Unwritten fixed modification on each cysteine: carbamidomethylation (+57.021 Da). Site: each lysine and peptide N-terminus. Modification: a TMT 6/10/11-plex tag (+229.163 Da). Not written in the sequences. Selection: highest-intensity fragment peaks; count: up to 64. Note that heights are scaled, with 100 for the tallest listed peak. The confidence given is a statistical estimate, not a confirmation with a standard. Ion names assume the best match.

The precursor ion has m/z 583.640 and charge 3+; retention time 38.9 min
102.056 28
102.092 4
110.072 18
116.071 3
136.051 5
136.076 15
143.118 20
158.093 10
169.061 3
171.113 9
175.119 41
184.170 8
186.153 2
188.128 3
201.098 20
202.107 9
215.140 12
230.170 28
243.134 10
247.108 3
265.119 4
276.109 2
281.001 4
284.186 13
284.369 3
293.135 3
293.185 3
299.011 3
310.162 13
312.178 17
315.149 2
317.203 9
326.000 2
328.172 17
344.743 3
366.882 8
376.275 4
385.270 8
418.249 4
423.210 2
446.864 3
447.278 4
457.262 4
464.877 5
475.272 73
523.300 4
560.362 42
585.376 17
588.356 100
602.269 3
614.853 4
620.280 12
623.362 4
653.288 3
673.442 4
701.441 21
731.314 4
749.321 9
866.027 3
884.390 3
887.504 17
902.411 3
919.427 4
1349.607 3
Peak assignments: 175.12 = y1 +R, 328.17 = y2 +H[+15.9949], 620.28 = y4 +YE, 749.32 = y5 +E, 919.43 = y7 +GL, 317.20 = b1 +S, 418.25 = b2 +T, 475.27 = b3 +G, 588.36 = b4 +L, 701.44 = b5 +I, 887.50 = b7 +EG, 158.09 = y1-NH3, 310.16 = y2-H2O, 602.27 = y4-H2O, 731.31 = y5-H2O, 457.26 = b3-H2O, 447.28 = a3, 560.36 = a4, 673.44 = a5, 143.12 = int GL-CO, 171.11 = int GL, 215.14 = int IE-CO, 243.13 = int IE, 102.06 = Imm-E, 110.07 = Imm-H, 136.08 = Imm-Y, 230.17 = tag ion
Candidates: {"STGLIEGLEYEH[+15.9949]R": "65%"}
Measured neutral mass: 1747.898 Da

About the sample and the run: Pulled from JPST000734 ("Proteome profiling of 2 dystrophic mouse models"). Biological source: Mus musculus. The sample: strain: C57BL/6 background; material: tibialis anterior muscle; health: mixed: healthy and Duchenne muscular dystrophy models; time: 80 weeks of age; multiplexed genotypes: wild type, mdx, mdx52 (3 mice each); fraction: IEF fraction 69. The peptides come from proteins digested with trypsin. For these measurements the instrument was Q Exactive and fragmentation was done by HCD.